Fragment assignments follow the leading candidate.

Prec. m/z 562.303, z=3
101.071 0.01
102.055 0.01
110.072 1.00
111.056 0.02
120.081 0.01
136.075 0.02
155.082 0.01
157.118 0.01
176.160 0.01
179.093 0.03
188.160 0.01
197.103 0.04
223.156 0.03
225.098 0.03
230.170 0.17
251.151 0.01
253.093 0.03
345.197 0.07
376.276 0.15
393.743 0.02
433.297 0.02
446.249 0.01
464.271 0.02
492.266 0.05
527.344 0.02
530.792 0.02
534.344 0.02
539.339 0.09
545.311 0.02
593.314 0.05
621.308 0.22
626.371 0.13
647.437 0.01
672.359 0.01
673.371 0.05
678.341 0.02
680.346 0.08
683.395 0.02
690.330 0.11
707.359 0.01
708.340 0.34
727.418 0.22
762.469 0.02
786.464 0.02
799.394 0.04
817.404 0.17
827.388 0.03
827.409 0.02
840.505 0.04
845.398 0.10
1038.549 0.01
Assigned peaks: E immonium at 102.06, H immonium at 110.07, F immonium at 120.08, Y immonium at 136.08, internal SH-28 at 197.10, internal HI-28 at 223.16, internal SH at 225.10, cleaved tag at 230.17, internal HI at 251.15, b(1) at 345.20, y(1) at 376.28, a(2) at 464.27, b(2) at 492.27, y(2) at 539.34, a(3) at 593.31, b(3) at 621.31, y(3) at 626.37, a(4) at 680.35, b(4)-18 at 690.33, b(4) at 708.34, y(4) at 727.42, a(5) at 817.40, b(5)-18 at 827.39, y(5) at 840.51, b(5) at 845.40
Putative IDs:
1. (+229.16)-DFESHITSYK(+229.16), probability 99%
Mods: a TMT 6/10/11-plex tag on the N-terminus and a TMT 6/10/11-plex tag on K10
Intensity explained: 87%
Bonds covered: 9 of 9
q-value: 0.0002
Order taken from the database: none

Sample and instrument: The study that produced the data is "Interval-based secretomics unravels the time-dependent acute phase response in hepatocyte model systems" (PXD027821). Sample organism: Homo sapiens. Recorded for this sample: material: secretome (cell culture supernatant). Digest: trypsin. The peptides were measured on Q Exactive.